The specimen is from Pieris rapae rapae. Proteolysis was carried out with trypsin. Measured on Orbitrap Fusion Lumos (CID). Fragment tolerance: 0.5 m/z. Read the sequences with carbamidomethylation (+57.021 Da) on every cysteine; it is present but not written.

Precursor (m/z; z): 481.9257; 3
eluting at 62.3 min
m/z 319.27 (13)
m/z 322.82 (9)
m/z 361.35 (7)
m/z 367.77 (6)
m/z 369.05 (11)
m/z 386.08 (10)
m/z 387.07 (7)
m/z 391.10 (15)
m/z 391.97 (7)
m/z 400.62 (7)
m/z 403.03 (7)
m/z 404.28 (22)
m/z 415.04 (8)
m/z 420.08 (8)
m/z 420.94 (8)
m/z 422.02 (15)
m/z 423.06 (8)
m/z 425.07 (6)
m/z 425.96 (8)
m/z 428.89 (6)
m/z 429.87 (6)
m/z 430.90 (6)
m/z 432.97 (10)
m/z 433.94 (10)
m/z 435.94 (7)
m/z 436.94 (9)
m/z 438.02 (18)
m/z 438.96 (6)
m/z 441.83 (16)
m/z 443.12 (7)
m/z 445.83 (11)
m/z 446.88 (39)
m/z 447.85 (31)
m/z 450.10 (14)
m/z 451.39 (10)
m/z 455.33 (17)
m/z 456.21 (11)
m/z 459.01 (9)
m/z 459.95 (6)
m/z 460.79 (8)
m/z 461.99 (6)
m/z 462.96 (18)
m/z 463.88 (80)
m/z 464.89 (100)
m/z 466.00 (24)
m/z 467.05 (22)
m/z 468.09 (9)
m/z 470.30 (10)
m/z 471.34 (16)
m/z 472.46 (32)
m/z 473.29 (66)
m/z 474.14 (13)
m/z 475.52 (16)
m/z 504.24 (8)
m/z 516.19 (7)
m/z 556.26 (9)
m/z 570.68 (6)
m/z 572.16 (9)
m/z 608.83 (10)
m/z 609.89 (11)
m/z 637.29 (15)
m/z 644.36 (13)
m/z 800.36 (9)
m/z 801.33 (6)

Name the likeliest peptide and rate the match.
RFVLQYPYTEK [85%]

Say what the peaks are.
464.89 y7++; 404.28 b6++; 637.29 y5+; 644.36 b5+ or y10++; 319.27 y5++; 322.82 b5++; 800.36 y6+; 516.19 b4+; 400.62 y6++

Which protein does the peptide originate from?
Uncharacterized protein (PIBRA_LOCUS13192, A0A9P0XIB8, Pieris brassicae), residues 56 to 66; number of other genes with the same peptide: 1.